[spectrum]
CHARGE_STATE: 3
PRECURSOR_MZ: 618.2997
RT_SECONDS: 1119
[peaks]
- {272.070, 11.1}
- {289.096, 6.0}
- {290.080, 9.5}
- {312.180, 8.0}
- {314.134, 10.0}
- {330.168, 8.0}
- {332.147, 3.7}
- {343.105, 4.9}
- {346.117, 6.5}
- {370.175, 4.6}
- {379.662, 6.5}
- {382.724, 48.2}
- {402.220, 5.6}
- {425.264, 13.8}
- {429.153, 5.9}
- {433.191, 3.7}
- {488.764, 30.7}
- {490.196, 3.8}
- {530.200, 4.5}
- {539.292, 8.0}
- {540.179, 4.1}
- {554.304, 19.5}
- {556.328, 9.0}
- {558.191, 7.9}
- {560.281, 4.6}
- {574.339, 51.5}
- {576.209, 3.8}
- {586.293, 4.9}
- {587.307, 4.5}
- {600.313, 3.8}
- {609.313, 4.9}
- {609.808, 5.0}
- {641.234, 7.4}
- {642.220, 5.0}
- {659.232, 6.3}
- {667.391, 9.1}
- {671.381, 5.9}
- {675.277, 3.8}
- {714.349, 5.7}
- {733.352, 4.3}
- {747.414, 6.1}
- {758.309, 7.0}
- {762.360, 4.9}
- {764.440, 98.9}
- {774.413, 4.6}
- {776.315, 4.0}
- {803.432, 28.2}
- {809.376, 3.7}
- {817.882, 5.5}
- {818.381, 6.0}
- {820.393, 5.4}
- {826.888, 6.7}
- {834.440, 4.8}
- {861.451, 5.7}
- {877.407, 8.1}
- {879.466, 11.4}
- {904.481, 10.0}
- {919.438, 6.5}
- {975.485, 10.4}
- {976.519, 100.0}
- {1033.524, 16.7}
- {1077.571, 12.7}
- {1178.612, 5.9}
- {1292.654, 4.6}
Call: TVEC[+57.0215]ANTTPDPLELHR [0.99]
Elemental formula: C77H125N23O28S
Calculated mass: 1851.8785 Da
Intensity explained: 62%
Bonds covered: 13 of 15
Protein's organism: Myxococcus xanthus
Stretches of unproven order: T1-V2, H15-R16
Peaks accounted for:
272.070  EC[+57.0215]-H2O internal
290.080  EC[+57.0215] internal
312.180  y2
314.134  TPD internal
330.168  b3
346.117  C[+57.0215]AN internal
382.724  y6++
425.264  y3
488.764  y8++
490.196  b4
539.292  y9++
554.304  y4
667.391  y5
675.277  b6
747.414  y6-NH3
758.309  b7-H2O
762.360  y13++
764.440  y6
776.315  b7
817.882  y14-H2O++
818.381  y14-NH3++
826.888  y14++
861.451  y7-H2O
879.466  y7
976.519  y8
1077.571  y9
1178.612  y10
1292.654  y11

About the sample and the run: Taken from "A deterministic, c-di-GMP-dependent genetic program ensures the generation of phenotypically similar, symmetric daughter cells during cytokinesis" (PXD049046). Species sampled: Myxococcus xanthus. Sample conditions: material: cells; treatment: biotin 100 µM and cephalexin 35 µg/ml; time: 4 h; medium: 1% CTT liquid medium; extract: streptavidin enrichment of biotinylated proteins, on-bead tryptic digest. Peptides were generated by digestion with trypsin. MS2 spectra: HCD, acquired on Orbitrap Exploris 480.